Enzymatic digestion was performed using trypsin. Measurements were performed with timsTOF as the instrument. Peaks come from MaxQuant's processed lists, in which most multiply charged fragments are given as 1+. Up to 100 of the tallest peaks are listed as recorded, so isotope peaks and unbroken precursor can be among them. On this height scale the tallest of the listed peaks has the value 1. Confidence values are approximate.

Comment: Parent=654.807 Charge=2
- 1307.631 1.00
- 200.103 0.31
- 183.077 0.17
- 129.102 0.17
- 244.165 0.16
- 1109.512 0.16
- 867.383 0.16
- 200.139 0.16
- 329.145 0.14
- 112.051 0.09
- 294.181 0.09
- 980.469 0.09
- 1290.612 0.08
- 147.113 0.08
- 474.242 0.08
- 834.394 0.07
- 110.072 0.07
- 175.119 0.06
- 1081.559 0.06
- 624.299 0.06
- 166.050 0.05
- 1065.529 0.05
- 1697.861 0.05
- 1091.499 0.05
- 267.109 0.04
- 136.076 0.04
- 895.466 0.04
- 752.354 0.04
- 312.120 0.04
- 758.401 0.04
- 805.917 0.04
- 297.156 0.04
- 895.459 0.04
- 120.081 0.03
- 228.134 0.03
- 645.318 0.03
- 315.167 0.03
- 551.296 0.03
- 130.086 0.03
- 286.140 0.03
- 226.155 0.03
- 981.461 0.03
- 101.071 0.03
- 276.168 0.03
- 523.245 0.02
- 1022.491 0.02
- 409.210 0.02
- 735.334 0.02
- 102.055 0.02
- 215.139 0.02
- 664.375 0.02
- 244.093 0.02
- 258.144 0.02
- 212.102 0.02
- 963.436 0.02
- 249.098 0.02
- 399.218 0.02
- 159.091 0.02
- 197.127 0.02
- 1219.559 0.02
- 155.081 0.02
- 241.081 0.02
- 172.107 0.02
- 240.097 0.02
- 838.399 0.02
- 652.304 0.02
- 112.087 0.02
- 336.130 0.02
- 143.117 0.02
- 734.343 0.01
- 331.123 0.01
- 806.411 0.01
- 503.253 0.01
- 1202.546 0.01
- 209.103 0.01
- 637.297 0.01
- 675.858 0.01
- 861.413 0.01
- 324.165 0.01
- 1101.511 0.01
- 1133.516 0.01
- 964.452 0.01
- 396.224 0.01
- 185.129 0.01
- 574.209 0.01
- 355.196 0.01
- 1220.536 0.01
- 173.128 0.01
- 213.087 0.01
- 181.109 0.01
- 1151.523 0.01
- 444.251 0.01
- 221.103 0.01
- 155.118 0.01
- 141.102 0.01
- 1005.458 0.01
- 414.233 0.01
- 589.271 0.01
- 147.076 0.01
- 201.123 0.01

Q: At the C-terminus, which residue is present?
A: The residue is lysine (K).

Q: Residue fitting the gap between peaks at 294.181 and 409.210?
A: It works out to 115.029, which fits aspartate (D) (residue mass 115.027).

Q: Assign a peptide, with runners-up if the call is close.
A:
#1 AQEIDQTNDFK [secure, 99%]

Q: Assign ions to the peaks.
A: 200.103 b(2); 183.077 b(2)-NH3; 129.102 y(1)-H2O; 1109.512 y(9); 867.383 y(7); 329.145 b(3); 294.181 y(2); 980.469 y(8); 147.113 y(1); 624.299 y(5); 1091.499 y(9)-H2O; 752.354 y(6); 312.120 b(3)-NH3; 120.081 imm F; 130.086 y(1)-NH3; 101.071 imm Q; 409.210 y(3); 735.334 y(6)-NH3; 102.055 imm E; 963.436 y(8)-NH3; 1219.559 y(10)-H2O; 172.107 a(2); 734.343 y(6)-H2O; 331.123 internal TND; 1220.536 y(10)-NH3

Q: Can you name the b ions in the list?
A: b2 and b3.

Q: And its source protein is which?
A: Isovaleryl-CoA dehydrogenase, mitochondrial (Ivd, Q9JHI5), residues 66 to 76.

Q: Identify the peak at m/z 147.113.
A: Ion: y(1). m/z: 147.113. Corresponds to the last residue (K), charge 1+.